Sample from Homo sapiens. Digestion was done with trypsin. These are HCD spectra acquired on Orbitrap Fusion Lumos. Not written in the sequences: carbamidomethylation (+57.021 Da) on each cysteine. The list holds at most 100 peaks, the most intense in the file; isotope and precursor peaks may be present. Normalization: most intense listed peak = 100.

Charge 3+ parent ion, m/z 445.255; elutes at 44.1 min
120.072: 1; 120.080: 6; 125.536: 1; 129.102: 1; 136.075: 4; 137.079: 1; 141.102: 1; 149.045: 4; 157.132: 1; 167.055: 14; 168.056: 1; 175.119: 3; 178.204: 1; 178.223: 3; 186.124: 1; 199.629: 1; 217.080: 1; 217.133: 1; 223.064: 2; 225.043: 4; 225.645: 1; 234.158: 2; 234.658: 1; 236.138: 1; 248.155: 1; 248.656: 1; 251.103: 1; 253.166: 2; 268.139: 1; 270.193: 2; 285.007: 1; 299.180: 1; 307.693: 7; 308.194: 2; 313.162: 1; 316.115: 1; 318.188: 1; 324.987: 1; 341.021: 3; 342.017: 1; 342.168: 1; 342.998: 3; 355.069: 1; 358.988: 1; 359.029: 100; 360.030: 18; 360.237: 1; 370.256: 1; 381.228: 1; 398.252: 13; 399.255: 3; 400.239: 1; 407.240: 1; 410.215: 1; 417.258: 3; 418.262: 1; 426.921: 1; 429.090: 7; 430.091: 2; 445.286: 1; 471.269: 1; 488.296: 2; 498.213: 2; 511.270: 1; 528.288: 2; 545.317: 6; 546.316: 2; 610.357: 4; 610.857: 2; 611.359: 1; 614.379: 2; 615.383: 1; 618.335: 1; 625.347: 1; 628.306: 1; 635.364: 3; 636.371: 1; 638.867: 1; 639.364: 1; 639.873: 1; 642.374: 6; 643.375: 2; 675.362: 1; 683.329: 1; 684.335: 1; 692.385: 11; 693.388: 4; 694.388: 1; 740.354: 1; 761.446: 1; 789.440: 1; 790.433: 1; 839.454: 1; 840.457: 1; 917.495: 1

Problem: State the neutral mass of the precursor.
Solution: M = (m/z − 1.00728) × 3 = 1332.743 Da.

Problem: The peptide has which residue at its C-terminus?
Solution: Arginine (R).

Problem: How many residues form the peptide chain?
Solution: Residue count: 9.

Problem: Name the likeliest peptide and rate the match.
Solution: LRQPFFQK[GG]R
Probability: 99%
Next best: none found

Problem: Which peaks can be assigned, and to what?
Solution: 175.12 is y1 +R; 417.26 is y2 +K[GG]; 545.32 is y3 +Q; 692.39 is y4 +F; 839.45 is y5 +F; 270.19 is b2 +LR; 398.25 is b3 +Q; 199.63 is b3^2; 248.16 is b4^2 +P; 642.37 is b5 +F; 789.44 is b6 +F; 917.50 is b7 +Q; 528.29 is y3-NH3; 675.36 is y4-NH3; 253.17 is b2-NH3; 381.23 is b3-NH3; 625.35 is b5-NH3; 370.26 is a3; 614.38 is a5; 761.45 is a6; 120.08 is F immonium; 399.26 is b3 13C; 418.26 is y2 13C; 546.32 is y3 13C; 615.38 is a5 13C; 643.38 is b5 13C; 693.39 is y4 13C; 694.39 is y4 13C2; 840.46 is y5 13C

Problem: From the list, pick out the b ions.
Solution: b2, b3, b4, b5, b6 and b7.

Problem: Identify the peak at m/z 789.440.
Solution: The m/z 789.440 peak is b6, meaning the first 6 residues (LRQPFF), charge 1+.

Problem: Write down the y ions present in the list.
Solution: y1, y2, y3, y4 and y5.

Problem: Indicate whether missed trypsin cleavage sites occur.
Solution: 1 missed, following R2.